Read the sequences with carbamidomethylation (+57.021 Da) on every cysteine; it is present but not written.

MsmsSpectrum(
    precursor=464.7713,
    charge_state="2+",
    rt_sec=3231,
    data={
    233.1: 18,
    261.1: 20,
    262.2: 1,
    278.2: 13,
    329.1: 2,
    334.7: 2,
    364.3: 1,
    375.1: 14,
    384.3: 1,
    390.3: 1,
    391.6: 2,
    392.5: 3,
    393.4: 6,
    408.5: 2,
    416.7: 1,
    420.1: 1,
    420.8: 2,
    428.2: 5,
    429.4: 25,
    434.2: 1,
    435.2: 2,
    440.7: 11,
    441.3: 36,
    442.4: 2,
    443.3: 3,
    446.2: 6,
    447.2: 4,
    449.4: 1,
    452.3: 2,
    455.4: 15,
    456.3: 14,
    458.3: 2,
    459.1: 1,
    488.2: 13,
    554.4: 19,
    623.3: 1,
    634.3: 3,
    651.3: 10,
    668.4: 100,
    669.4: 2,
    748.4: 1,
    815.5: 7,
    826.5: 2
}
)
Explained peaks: 278.2 -> y2 +PR[+6.0201]; 441.3 -> y3 +Y; 554.4 -> y4 +L; 668.4 -> y5 +N; 815.5 -> y6 +F; 261.1 -> b2 +IF; 375.1 -> b3 +N; 488.2 -> b4 +L; 651.3 -> b5 +Y; 634.3 -> b5-17; 233.1 -> a2; 442.4 -> y3 M+1; 669.4 -> y5 M+1
Shortlist:
1) IFNLYPR[+6.0201], probability 99%
Modified residues: a heavy SILAC label on R7
Elemental formula: C39[13C]6H67N11O10
Calculated mass: 927.5274 Da
Precursor error: +0.7 ppm
Intensity explained: 68%
Backbone bonds with an ion: 5 of 6
Measured neutral mass: 927.528 Da
Residues whose order the peaks leave open: P6-R7

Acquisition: The sample comes from Mus musculus. The sample: strain: TtT/GF; material: cultured cells; silac mix: vehicle (light) and SB431542 TGFβ receptor I inhibitor (heavy); fraction: fraction 21. Protease used: trypsin. MS used: LTQ Orbitrap. Fragment tolerance: 0.5 m/z.